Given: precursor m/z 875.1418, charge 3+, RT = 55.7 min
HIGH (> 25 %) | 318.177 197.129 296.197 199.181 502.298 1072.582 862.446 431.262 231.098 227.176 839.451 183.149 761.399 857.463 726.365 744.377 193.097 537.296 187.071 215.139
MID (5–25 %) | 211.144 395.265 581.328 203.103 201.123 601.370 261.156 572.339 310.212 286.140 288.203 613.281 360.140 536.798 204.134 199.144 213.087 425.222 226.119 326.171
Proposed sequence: LLTEETGIPVVVADNPLTC(+57.02)VALGGGK, probability 90%
Elemental formula: C115H195N29O38S | Precursor mass error: +3.7 ppm | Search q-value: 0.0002 | Source protein: Cell shape-determining protein MreB (mreB, A0A191W176) | Residues whose order the peaks leave open: T3-G7, P9-N15, P16-L17, G25-K26
Assignments: 204.134 = y2 +GK; 261.156 = y3 +G; 318.177 = y4 +G; 431.262 = y5 +L; 502.298 = y6 +A; 601.370 = y7 +V; 761.399 = y8 +C(+57.02); 862.446 = y9 +T; 1072.582 = y11 +PL; 536.798 = y11²⁺; 227.176 = b2 +LL; 744.377 = b7; 857.463 = b8 +I; 310.212 = b3-H2O; 726.365 = b7-H2O; 839.451 = b8-H2O; 199.181 = a2; 183.149 = int IP-CO; 187.071 = int AD; 197.129 = int PV; 199.144 = int VV; 203.103 = int TE-CO; 211.144 = int IP; 213.087 = int TE-H2O; 215.139 = int LT; 231.098 = int TE; 286.140 = int VAD; 296.197 = int PVV; 360.140 = int TEE; 395.265 = int PVVV; 581.328 = int PVVVAD

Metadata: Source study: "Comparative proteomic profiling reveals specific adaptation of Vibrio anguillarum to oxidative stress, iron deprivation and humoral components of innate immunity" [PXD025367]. The material is from Vibrio anguillarum. Proteins were subjected to digestion with trypsin. Fragment spectra were generated by HCD and measured on Q Exactive.